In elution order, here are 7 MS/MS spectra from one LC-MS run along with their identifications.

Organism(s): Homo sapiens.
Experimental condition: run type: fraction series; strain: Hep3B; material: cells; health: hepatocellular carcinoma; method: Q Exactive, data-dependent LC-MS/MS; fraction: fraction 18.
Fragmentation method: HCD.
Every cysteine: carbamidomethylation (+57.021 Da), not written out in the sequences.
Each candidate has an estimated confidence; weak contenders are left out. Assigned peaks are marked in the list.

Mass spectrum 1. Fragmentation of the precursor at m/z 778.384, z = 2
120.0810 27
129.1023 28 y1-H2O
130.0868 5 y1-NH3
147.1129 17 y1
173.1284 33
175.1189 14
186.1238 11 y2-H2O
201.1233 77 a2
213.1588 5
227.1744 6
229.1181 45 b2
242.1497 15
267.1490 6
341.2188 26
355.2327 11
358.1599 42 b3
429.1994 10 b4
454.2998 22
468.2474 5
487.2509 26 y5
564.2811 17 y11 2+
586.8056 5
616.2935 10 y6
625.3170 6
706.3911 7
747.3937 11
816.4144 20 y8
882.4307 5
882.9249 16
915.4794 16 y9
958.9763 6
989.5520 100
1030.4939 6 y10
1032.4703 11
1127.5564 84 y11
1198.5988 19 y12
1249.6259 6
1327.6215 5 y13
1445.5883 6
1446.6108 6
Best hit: DIEAPDVSLEGPEGK, probability 90%
Calculated mass: 1554.7413 Da
Organism: Homo sapiens

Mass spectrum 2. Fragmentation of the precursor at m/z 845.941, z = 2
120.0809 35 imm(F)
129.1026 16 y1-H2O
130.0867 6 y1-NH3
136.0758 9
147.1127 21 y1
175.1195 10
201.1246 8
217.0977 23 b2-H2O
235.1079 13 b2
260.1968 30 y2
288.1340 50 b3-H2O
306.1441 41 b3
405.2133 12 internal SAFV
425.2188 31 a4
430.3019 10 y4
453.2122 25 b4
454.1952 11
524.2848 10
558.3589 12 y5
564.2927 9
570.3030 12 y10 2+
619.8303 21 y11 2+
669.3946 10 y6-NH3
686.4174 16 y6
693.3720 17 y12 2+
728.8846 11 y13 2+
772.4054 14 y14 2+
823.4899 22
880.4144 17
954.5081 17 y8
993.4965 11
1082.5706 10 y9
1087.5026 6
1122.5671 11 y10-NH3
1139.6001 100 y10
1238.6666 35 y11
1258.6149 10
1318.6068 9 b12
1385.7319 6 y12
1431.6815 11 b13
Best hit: FSAFVGQMHQQGILK, probability 99%
Calculated mass: 1689.8661 Da
Organism: Homo sapiens

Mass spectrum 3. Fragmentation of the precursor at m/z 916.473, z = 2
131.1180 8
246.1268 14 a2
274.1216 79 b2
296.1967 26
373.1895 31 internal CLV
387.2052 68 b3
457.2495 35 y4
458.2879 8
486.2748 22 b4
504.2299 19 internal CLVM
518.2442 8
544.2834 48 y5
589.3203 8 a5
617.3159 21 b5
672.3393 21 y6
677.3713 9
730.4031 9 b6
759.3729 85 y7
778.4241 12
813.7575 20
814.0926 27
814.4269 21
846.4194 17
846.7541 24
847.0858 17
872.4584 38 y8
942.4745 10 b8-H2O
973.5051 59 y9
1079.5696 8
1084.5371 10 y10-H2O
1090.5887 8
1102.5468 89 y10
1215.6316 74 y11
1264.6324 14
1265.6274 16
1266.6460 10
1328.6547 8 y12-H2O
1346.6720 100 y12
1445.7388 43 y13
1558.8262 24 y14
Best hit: ICLVMLETLSQSPQGR, probability 99%
Calculated mass: 1830.9332 Da
Organism: Homo sapiens

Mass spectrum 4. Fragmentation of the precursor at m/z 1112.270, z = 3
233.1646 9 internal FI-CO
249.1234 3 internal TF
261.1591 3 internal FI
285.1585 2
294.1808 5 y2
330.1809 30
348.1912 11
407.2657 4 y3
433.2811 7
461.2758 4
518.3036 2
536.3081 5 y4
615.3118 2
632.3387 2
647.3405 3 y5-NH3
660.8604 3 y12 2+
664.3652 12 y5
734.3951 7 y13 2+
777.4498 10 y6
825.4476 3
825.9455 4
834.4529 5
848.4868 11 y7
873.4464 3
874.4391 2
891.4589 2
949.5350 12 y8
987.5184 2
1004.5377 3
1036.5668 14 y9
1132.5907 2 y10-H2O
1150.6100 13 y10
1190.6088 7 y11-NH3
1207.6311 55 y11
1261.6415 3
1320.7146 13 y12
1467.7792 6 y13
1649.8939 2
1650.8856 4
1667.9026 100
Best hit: (+43.01)-KVAVCDIPPRGLKMASTFIGNSTAIQELFK, probability 90%
Calculated mass: 3333.7577 Da
Organism: Homo sapiens

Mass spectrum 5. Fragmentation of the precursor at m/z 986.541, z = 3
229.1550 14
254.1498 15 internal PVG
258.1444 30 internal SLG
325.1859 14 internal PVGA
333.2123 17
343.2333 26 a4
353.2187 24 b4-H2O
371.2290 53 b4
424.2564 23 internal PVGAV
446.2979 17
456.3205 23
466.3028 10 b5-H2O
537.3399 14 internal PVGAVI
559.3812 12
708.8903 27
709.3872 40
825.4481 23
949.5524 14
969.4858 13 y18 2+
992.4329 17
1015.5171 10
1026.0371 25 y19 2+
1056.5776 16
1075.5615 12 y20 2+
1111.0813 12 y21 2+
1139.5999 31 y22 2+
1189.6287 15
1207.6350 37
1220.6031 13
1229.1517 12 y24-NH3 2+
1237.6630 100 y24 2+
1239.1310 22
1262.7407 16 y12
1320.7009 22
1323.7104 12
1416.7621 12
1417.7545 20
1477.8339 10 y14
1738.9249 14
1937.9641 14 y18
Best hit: ISLGLPVGAVINCADNTGAKNLYIISVKG, probability 90%
Calculated mass: 2956.6056 Da
Organism: Homo sapiens

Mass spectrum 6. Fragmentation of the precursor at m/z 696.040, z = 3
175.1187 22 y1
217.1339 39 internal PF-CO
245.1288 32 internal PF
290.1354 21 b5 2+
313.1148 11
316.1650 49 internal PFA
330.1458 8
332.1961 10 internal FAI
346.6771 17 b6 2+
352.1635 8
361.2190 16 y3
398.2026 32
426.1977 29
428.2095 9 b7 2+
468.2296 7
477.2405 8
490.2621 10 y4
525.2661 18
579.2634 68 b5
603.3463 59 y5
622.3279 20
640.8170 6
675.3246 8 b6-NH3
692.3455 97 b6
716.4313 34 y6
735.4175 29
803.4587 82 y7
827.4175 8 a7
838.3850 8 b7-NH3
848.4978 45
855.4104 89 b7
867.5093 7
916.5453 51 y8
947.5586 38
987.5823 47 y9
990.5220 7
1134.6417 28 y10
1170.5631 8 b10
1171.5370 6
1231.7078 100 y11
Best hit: HQANQLYPFAISLIESVR, probability 99%
Calculated mass: 2085.1007 Da
Organism: Homo sapiens

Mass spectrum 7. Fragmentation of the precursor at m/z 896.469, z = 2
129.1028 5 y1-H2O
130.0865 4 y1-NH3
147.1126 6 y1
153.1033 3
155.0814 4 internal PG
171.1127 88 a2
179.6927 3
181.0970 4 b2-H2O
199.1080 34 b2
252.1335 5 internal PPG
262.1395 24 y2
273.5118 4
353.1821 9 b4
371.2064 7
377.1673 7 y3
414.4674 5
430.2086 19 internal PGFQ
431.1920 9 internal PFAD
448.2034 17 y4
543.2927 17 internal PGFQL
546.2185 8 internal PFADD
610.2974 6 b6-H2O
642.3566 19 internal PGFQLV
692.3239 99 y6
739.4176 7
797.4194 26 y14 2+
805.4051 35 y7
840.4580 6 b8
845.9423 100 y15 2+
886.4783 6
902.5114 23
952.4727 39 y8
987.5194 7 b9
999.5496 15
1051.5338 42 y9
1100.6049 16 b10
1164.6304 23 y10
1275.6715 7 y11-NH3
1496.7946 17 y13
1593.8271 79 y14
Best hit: TPPGFQLVFLPFADDK, probability 99%
Calculated mass: 1790.9243 Da
Organism: Homo sapiens